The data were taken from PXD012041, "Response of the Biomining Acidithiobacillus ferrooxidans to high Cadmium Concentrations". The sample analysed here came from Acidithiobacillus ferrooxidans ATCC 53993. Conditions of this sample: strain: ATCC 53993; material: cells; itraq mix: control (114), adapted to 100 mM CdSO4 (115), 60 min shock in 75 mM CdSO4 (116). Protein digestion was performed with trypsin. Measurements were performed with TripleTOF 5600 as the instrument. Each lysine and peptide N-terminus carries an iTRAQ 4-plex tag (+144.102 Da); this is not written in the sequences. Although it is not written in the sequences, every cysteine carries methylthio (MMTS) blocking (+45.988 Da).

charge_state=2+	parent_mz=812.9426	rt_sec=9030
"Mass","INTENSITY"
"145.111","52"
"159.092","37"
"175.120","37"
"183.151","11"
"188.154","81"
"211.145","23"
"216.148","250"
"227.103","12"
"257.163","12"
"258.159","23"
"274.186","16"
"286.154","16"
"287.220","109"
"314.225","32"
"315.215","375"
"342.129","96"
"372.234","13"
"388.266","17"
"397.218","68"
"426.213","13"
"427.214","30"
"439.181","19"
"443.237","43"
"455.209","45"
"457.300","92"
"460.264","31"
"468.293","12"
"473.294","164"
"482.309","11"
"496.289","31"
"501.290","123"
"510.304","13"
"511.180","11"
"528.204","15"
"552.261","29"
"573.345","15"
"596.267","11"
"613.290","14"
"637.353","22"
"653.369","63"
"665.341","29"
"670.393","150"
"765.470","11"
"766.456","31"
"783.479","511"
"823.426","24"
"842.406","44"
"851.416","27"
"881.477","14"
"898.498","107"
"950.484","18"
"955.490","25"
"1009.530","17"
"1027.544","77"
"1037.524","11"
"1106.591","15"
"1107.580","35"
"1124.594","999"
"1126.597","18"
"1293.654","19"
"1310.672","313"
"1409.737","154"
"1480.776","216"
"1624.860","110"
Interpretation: AVWPEDLPLWVR
ID confidence: very strong, 99%
PTMs: only the fixed ones
Molecular formula: C76[13C]3H117N18[15N]O18
Species: Acidithiobacillus ferrooxidans
Order not shown by the fragments: none
Assignments:
175.12 y1
274.19 y2
460.26 y3
573.35 y4
670.39 y5
783.48 y6
898.50 y7
1027.54 y8
1124.59 y9
1310.67 y10
1409.74 y11
216.15 b1
315.22 b2
501.29 b3
842.41 b6
955.49 b7
257.16 y2-NH3
443.24 y3-NH3
653.37 y5-NH3
766.46 y6-NH3
881.48 y7-NH3
1009.53 y8-H2O
1106.59 y9-H2O
1107.58 y9-NH3
1293.65 y10-NH3
188.15 a1
287.22 a2
473.29 a3
258.16 int(VW-CO)
286.15 int(VW)
342.13 int(PED)
397.22 int(PLW)
455.21 int(PEDL)
496.29 int(PLWV)
510.30 int(LPLW)
528.20 int(WPED)
552.26 int(PEDLP)
665.34 int(PEDLPL)
159.09 immonium W